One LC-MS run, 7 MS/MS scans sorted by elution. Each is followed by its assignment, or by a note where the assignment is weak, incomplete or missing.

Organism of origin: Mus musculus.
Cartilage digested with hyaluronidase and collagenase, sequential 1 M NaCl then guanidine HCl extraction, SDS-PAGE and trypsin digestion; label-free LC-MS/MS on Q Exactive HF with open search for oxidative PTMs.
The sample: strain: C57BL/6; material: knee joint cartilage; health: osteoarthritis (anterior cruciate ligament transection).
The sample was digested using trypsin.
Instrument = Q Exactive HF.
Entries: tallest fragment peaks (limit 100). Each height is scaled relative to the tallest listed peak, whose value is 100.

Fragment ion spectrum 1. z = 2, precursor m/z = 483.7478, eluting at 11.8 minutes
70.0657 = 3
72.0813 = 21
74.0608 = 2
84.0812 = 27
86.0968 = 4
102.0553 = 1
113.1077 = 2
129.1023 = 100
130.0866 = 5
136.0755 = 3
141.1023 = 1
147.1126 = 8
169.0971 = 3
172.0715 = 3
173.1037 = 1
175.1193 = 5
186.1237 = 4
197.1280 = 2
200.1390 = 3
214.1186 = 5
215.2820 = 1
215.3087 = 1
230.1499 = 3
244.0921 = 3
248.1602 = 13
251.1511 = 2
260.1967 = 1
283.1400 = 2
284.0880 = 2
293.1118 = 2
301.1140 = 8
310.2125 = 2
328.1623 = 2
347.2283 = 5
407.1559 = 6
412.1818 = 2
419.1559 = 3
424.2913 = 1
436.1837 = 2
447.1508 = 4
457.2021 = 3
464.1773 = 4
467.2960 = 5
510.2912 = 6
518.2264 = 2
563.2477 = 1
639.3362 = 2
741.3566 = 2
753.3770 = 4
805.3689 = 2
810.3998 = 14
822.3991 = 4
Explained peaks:
  147.1126 y1
  248.1602 y2
  347.2283 y3
  510.2912 y4
  639.3362 y5
  753.3770 y6
  810.3998 y7
  214.1186 b2
  328.1623 b3
  457.2021 b4
  130.0866 y1-NH3
  230.1499 y2-H2O
  129.1023 a1
  186.1237 a2
  172.0715 internal-GN
  244.0921 internal-NE
  293.1118 internal-EY
  301.1140 internal-GNE
  407.1559 internal-NEY
  464.1773 internal-GNEY
  72.0813 imm V
  74.0608 imm T
  84.0812 imm K-NH3
  102.0553 imm E
  136.0755 imm Y
Best hit: [Carbamidomethyl]-VGNEYVTK
Conf.: probable, 90%
Explained intensity: 80%

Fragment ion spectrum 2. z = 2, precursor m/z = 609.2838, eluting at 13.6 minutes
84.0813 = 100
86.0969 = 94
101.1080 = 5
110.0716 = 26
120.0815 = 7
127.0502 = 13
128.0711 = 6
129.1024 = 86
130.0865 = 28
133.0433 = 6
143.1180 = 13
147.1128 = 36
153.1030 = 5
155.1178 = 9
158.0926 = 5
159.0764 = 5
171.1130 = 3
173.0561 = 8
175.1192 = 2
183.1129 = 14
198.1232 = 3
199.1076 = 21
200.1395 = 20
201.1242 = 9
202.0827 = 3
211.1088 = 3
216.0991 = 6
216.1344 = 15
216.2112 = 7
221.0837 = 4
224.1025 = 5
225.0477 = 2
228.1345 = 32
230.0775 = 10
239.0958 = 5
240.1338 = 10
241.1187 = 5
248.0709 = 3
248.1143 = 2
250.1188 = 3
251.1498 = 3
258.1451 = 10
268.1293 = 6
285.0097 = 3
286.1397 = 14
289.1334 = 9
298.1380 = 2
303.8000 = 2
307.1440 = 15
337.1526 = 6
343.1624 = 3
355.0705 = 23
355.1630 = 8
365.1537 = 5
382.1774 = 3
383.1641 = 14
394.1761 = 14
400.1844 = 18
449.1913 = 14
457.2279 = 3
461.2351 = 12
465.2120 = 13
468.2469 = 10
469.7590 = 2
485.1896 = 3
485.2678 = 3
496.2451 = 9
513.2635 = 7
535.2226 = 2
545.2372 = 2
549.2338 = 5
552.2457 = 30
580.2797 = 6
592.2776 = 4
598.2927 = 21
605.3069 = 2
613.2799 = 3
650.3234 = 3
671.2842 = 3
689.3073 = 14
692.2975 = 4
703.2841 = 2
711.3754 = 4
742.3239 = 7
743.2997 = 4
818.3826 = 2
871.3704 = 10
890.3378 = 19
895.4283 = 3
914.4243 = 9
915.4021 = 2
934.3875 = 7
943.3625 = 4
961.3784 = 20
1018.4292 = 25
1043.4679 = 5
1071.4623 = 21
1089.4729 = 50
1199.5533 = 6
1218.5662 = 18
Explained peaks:
  147.1128 y1
  307.1440 y2
  394.1761 y3
  465.2120 y4
  552.2457 y5
  818.3826 y7
  173.0561 b2
  286.1397 b3
  400.1844 b4
  513.2635 b5
  1071.4623 b10
  129.1024 y1-H2O
  130.0865 y1-NH3
  289.1334 y2-H2O
  535.2226 y5-NH3
  914.4243 y8-H2O
  915.4021 y8-NH3
  268.1293 b3-H2O
  382.1774 b4-H2O
  496.2451 b5-NH3
  258.1451 a3
  343.1624 internal-DLN
  84.0813 imm K-NH3
  86.0969 imm L/I
  101.1080 imm K
  110.0716 imm H
  133.0433 imm C(cam)
Best hit: GDLNIH[Oxidation]SASC[Carbamidomethyl]K
Conf.: possible, 45%

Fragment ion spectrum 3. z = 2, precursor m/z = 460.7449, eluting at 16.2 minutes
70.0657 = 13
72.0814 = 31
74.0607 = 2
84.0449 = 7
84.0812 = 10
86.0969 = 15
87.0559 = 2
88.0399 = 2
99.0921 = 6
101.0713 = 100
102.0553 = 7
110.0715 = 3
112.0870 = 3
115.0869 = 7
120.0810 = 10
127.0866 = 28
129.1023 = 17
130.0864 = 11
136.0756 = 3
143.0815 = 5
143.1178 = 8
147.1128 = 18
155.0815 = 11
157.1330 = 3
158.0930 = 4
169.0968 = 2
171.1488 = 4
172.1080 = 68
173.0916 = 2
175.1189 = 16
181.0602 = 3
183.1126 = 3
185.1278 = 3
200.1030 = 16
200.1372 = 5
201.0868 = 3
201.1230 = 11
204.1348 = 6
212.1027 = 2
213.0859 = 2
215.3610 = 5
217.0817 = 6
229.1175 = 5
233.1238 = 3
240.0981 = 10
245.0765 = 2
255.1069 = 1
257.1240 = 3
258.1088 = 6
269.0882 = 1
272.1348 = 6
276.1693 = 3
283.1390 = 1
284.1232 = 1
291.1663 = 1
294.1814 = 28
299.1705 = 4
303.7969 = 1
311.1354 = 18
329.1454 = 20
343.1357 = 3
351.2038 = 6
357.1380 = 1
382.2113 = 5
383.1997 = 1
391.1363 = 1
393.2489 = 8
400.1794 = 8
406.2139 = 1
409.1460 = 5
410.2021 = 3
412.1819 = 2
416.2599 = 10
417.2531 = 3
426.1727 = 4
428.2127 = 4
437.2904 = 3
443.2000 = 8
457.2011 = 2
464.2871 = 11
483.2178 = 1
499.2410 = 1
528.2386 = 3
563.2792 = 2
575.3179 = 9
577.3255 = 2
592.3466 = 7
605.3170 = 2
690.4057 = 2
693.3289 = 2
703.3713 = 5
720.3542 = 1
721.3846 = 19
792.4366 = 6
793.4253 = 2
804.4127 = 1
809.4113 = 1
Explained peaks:
  147.1128 y1
  294.1814 y2
  393.2489 y3
  464.2871 y4
  592.3466 y5
  721.3846 y6
  200.1030 b2
  329.1454 b3
  457.2011 b4
  528.2386 b5
  129.1023 y1-H2O
  130.0864 y1-NH3
  276.1693 y2-H2O
  575.3179 y5-NH3
  703.3713 y6-H2O
  311.1354 b3-H2O
  101.0713 a1
  172.1080 a2
  173.0916 internal-AE-CO
  201.0868 internal-AE
  240.0981 internal-EQ-H2O
  258.1088 internal-EQ
  299.1705 internal-QAV
  400.1794 internal-AEQA
  428.2127 internal-EQAV
  72.0814 imm V
  84.0449 imm E-H2O
  84.0812 imm K-NH3
  102.0553 imm E
  120.0810 imm F
Best hit: [Carbamidomethyl]-AAEQAVFK
Conf.: likely, 70%

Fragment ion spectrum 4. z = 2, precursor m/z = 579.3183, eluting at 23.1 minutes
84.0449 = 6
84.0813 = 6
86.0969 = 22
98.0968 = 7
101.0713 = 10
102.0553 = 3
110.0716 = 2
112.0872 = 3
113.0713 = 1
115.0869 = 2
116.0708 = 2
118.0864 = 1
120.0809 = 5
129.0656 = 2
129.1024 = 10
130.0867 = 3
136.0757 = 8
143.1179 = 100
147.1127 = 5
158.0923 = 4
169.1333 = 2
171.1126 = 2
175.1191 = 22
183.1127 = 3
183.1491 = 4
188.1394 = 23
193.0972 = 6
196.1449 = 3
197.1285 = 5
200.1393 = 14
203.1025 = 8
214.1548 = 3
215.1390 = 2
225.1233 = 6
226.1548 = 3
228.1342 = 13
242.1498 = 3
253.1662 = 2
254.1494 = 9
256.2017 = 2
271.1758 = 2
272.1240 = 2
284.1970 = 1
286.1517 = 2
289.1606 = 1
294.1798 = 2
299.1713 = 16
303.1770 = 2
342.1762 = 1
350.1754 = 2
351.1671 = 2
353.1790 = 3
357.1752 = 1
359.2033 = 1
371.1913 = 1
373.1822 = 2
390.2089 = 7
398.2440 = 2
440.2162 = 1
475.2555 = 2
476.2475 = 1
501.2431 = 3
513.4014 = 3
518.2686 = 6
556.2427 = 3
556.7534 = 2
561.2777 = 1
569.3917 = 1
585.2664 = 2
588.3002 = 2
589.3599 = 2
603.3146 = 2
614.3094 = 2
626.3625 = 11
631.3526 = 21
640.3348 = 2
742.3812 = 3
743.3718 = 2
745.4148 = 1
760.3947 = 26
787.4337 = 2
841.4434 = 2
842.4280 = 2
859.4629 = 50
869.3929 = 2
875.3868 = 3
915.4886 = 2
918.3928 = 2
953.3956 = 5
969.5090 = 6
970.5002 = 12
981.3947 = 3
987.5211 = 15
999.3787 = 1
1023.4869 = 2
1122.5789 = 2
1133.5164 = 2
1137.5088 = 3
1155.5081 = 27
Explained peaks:
  175.1191 y1
  303.1770 y3
  390.2089 y4
  518.2686 y5
  631.3526 y6
  760.3947 y7
  859.4629 y8
  987.5211 y9
  171.1126 b1
  299.1713 b2
  398.2440 b3
  158.0923 y1-NH3
  286.1517 y3-NH3
  373.1822 y4-NH3
  501.2431 y5-NH3
  742.3812 y7-H2O
  743.3718 y7-NH3
  969.5090 y9-H2O
  970.5002 y9-NH3
  143.1179 a1
  271.1758 a2
  129.0656 internal-GA
  200.1393 internal-QV-CO
  214.1548 internal-LQ-CO
  228.1342 internal-QV
  242.1498 internal-LQ
  353.1790 internal-ELQ-H2O
  357.1752 internal-QVE
  371.1913 internal-ELQ
  84.0449 imm E-H2O
  86.0969 imm L/I
  101.0713 imm Q
  102.0553 imm E
  112.0872 imm R-NH3
Best hit: [Carbamidomethyl]-IQVELQSGAR
Conf.: probable, 85%
Explained intensity: 62%

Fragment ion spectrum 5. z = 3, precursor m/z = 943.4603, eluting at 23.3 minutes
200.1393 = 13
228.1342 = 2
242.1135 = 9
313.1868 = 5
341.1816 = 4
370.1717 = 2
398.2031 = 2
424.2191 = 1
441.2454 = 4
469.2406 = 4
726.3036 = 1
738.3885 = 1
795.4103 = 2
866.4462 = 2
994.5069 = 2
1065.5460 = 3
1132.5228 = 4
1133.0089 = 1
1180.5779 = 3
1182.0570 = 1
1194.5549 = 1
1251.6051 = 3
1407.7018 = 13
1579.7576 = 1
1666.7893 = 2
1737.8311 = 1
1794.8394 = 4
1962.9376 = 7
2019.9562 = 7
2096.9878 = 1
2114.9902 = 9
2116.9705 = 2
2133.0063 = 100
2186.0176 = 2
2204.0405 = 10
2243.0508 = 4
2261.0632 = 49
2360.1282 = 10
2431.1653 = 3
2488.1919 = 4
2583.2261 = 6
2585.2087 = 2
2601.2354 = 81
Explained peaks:
  2204.0405 y19
  738.3885 b7
  2186.0176 y19-H2O
Best hit: QSHGKSLEWIGYIYPNSGATSYNQK
Conf.: unlikely, 25%
Competing matches: IEEYISKQANVSEVM[Oxidation]GPVEAAPEYR isolated at M+3 (unlikely, 10%)
More than one sequence is compatible with the scan.

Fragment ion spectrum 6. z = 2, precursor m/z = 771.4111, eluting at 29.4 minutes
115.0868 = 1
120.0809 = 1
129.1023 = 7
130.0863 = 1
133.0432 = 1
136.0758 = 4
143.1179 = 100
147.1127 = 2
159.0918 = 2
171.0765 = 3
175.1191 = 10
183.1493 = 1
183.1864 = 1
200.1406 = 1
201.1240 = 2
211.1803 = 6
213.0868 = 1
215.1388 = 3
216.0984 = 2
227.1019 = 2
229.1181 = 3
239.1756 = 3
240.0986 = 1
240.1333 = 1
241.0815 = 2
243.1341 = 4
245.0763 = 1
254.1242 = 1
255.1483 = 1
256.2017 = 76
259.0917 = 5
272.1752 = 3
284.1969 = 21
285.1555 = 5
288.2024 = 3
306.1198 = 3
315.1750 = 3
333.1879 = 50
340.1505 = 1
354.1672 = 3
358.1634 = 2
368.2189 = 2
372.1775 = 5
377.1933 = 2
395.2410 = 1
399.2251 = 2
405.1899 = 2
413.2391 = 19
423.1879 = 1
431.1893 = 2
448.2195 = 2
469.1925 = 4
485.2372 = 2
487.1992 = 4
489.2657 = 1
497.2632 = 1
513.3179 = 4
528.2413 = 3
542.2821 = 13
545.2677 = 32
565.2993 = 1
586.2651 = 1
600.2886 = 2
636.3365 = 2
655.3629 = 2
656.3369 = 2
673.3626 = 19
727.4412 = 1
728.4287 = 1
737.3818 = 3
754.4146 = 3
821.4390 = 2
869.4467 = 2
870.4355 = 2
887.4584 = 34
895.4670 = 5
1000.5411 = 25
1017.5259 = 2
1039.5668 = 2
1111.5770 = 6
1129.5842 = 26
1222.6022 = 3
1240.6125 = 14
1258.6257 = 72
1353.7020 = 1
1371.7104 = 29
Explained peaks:
  175.1191 y1
  333.1879 y3
  448.2195 y4
  545.2677 y5
  673.3626 y6
  887.4584 y8
  1000.5411 y9
  1129.5842 y10
  565.2993 y10++
  1258.6257 y11
  1371.7104 y12
  284.1969 b2
  413.2391 b3
  542.2821 b4
  655.3629 b5
  315.1750 y3-H2O
  431.1893 y4-NH3
  528.2413 y5-NH3
  656.3369 y6-NH3
  754.4146 y7-H2O
  870.4355 y8-NH3
  1111.5770 y10-H2O
  1240.6125 y11-H2O
  1353.7020 y12-H2O
  143.1179 a1
  256.2017 a2
  201.1240 internal-LD-CO
  213.0868 internal-PD
  215.1388 internal-IE-CO
  229.1181 internal-LD
  241.0815 internal-EE-H2O
  243.1341 internal-IE
  259.0917 internal-EE
  340.1505 internal-ELD-H2O
  354.1672 internal-IEE-H2O
  358.1634 internal-ELD
  372.1775 internal-IEE
Best hit: [Carbamidomethyl]-IIEELDVKPDGTR
Conf.: probable, 85%
Explained intensity: 84%

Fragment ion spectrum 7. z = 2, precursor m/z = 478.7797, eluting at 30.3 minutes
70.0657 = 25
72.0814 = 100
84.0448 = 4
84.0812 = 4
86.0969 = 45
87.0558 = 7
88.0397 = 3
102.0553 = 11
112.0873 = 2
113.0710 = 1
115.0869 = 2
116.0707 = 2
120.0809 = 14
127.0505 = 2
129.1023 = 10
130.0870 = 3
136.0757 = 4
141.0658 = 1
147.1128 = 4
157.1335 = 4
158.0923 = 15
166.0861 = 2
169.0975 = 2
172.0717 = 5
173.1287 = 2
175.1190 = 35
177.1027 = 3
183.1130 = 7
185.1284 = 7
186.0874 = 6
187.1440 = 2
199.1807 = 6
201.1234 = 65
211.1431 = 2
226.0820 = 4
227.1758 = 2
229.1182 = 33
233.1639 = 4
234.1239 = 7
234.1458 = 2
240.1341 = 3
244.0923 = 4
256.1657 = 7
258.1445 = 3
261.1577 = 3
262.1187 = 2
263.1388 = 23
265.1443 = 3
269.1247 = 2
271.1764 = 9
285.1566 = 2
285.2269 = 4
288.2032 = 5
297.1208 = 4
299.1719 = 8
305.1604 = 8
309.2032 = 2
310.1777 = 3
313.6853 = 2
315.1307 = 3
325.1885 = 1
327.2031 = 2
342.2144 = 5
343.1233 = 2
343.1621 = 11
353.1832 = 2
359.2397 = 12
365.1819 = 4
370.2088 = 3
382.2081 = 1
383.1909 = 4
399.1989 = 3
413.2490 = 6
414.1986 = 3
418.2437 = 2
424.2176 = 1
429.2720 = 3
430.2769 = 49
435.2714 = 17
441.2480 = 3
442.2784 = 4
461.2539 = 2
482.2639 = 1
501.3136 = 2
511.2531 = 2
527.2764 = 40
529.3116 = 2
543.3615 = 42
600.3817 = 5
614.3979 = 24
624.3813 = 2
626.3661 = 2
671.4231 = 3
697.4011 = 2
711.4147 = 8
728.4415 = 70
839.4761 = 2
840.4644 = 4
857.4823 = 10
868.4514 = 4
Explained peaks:
  175.1190 y1
  288.2032 y2
  359.2397 y3
  430.2769 y4
  543.3615 y5
  315.1307 b2
  414.1986 b3
  158.0923 y1-NH3
  271.1764 y2-NH3
  342.2144 y3-NH3
  413.2490 y4-NH3
  297.1208 b2-H2O
  157.1335 internal-IA-CO
  185.1284 internal-IA
  256.1657 internal-IAA
  72.0814 imm V
  84.0448 imm E-H2O
  86.0969 imm L/I
  102.0553 imm E
  112.0873 imm R-NH3
Best hit: [Carbamidomethyl]-EQVIAALR
Conf.: unlikely, 35%
Competing matches: [Carbamidomethyl]-EQVLAAIR (unlikely, 35%)
Leucine and isoleucine cannot be told apart here.